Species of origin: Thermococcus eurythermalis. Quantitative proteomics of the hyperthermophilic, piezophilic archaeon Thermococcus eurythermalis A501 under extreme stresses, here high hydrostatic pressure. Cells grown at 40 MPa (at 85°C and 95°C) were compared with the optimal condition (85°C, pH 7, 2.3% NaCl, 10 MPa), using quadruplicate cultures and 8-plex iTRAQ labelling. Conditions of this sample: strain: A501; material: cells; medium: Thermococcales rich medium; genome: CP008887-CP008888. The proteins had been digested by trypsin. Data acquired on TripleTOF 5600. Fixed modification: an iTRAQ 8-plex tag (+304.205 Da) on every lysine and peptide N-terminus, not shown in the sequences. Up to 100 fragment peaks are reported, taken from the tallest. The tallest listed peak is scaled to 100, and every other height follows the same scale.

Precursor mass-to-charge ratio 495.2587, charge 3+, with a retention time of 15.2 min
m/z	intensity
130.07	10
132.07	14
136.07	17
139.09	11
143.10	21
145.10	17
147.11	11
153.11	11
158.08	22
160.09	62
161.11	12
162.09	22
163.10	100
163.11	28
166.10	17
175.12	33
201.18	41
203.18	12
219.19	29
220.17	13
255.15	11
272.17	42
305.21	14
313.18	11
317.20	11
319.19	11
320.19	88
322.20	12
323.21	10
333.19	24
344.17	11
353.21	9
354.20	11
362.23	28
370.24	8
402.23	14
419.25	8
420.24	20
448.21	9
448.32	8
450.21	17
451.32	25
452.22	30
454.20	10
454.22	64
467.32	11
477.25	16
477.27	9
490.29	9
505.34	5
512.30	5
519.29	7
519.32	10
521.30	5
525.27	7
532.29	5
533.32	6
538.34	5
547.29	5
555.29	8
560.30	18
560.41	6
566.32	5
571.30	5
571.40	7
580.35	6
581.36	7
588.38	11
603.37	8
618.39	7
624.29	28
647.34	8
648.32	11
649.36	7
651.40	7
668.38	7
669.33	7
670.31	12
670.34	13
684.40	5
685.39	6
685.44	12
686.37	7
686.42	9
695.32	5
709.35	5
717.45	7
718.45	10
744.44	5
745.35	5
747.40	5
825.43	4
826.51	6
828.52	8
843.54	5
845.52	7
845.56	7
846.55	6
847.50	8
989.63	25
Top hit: DGM(ox)LVTVDGTR
ID confidence: 0.90
PTMs: oxidation on M3 | Molecular formula: C54[13C]7H106N17[15N]O22S | Calculated monoisotopic mass: 1482.7655 Da | Precursor error: -7.6 ppm | Share of listed intensity explained: 11% | Bond coverage: 9 of 10 | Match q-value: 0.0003 | Protein: Phosphoenolpyruvate synthase (TEU_06000, A0A097QTV2) | Taxon: Thermococcus eurythermalis | Precursor neutral mass: 1482.754 Da | Residues whose order the peaks leave open: G9-T10
Fragment annotation: 175.12 -> y1; 333.19 -> y3; 420.24 -> b1; 448.21 -> y4; 477.27 -> b2; 547.29 -> y5; 560.30 -> b3-CH4SO; 624.29 -> b3; 648.32 -> y6; 747.40 -> y7